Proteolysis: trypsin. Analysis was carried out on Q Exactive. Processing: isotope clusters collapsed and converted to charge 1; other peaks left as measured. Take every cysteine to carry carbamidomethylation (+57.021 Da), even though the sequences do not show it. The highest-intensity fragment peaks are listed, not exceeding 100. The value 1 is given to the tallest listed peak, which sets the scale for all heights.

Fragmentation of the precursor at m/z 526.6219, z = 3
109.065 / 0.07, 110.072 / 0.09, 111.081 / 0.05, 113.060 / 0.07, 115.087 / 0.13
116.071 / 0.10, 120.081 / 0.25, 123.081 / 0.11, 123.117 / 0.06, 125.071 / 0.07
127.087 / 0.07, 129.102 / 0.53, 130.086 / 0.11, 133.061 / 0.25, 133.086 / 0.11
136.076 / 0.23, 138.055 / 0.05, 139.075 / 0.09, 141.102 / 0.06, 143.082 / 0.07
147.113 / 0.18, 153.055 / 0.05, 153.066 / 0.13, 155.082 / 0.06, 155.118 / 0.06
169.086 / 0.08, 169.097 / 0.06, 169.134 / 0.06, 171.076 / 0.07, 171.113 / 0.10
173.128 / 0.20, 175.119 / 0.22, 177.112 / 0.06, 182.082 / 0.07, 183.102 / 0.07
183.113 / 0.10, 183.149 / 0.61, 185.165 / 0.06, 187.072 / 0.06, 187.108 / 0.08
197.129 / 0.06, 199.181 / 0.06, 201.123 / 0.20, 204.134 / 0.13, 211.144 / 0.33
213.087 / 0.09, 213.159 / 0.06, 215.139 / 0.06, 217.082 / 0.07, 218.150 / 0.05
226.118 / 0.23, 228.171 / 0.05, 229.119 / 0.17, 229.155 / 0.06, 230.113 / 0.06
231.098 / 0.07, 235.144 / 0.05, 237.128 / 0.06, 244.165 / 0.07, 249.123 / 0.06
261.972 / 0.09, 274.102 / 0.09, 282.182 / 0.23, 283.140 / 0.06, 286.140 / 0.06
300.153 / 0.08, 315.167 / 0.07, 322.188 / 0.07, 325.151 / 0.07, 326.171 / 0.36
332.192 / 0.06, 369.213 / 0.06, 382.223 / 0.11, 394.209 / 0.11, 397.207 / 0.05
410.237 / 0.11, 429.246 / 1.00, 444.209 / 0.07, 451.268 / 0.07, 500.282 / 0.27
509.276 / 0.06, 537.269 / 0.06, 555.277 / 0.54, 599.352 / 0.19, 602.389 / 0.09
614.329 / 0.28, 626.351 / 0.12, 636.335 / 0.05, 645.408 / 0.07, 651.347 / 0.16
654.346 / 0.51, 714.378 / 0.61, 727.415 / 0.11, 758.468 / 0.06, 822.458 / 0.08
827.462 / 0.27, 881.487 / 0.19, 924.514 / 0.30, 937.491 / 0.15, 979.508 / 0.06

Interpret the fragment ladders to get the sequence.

Since the precursor at m/z 526.6219 has charge 3+, its neutral mass is 1576.844 Da.

With water plus a proton (19.018) as the starting point, the y ladder from the C-terminus reads:
y1 147.113: +128.095 = K
y2 204.134: +57.021 = G
y3 332.192: +128.058 = Q
y4 429.246: +97.054 = P
y5 500.282: +71.036 = A
y6 599.352: +99.070 = V
y7 714.378: +115.026 = D
y8 827.462: +113.084 = L/I
y9 924.514: +97.052 = P
Delta mass, final y ion to intact peptide (MH+): 653.34 = an unresolved gap

b-ion series, N-terminus onward, starting at 1.007 (a proton):
b2 211.144: +210.137 = perhaps L/I + P (order unknown)
b3 282.182: +71.038 = A
b4 369.213: +87.031 = S
b? 555.277: +186.064 = perhaps W, or A + D, or E + G (order unknown)
b? 654.346: +99.069 = V
b? 979.508: +325.162 = an unresolved gap

Combined: (210.137 Da)AS(186.064 Da)VPLDVAPQGK. These steps give only the mass of each gap. Each L may be isoleucine.

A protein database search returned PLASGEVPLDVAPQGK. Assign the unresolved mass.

- PL: calculated 210.137, observed 210.137
- GE: calculated 186.064, observed 186.064
Peptide mass: 1576.846 Da (calculated).

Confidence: near certain, 99%
Ion assignments: 147.113: y1; 204.134: y2; 332.192: y3; 429.246: y4; 500.282: y5; 599.352: y6; 714.378: y7; 827.462: y8; 924.514: y9; 211.144: b2; 282.182: b3; 369.213: b4; 555.277: b6; 654.346: b7; 979.508: b10; 129.102: y1-H2O; 130.086: y1-NH3; 187.108: y2-NH3; 315.167: y3-NH3; 537.269: b6-H2O; 636.335: b7-H2O; 183.149: a2; 626.351: a7; 141.102: int. AP-CO; 169.097: int. AP; 169.134: int. VP-CO; 171.113: int. VA; 187.072: int. GE; 197.129: int. VP; 201.123: int. EV-CO; 226.118: int. PQ; 229.119: int. EV; 274.102: int. SGE; 283.140: int. PQG; 286.140: int. GEV; 326.171: int. EVP